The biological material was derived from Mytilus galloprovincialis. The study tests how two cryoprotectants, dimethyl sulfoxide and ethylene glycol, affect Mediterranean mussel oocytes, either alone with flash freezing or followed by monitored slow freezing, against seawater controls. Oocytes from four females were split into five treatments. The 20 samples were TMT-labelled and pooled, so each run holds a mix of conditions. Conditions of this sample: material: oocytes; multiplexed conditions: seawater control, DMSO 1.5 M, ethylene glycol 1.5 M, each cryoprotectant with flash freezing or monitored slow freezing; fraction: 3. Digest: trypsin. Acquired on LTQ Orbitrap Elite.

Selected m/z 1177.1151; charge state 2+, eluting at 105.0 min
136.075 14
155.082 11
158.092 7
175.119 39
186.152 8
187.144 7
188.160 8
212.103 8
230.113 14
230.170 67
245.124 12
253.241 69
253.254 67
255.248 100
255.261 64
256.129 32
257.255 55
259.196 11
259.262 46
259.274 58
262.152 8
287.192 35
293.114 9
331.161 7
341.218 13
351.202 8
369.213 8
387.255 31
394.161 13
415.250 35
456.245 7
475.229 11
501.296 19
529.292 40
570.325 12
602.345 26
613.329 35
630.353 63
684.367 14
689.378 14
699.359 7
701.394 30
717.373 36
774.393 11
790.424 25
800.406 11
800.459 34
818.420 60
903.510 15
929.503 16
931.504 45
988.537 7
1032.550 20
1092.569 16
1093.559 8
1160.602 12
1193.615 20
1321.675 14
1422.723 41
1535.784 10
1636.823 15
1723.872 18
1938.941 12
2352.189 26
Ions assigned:
175.119: y1
262.152: y2
701.394: y7
800.459: y8
929.503: y9
1092.569: y10
1193.615: y11
1321.675: y12
1422.723: y13
287.192: b1
415.250: b2
529.292: b3
717.373: b5
818.420: b6
931.504: b7
1032.550: b8
1160.602: b9
1723.872: b14
158.092: y1-NH3
245.124: y2-NH3
613.329: y6-NH3
684.367: y7-NH3
699.359: b5-H2O
800.406: b6-H2O
259.196: a1
387.255: a2
501.296: a3
689.378: a5
790.424: a6
903.510: a7
155.082: internal PG
212.103: internal TQ-H2O
230.113: internal TQ
256.129: internal PGT
293.114: internal YE
331.161: internal TQT
369.213: internal PGTL
394.161: internal TYE
456.245: internal PGTLS
136.075: imm. Y
230.170: intact tag
Match: [TMT6plex]-GQNTSTITQTYEVAPGTLSR
Match probability: 0.99
Mods: a TMT 6/10/11-plex tag on the N-terminus; Chemical formula: C97[13C]4H166N27[15N]O36; Calculated mass: 2352.2124 Da; Share of listed intensity explained: 56%; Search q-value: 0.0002; Source protein: Sidoreflexin (MGAL_10B056904, A0A8B6FBT1); Observed mass: 2352.216 Da; Order not shown by the fragments: T4-S5, P15-L18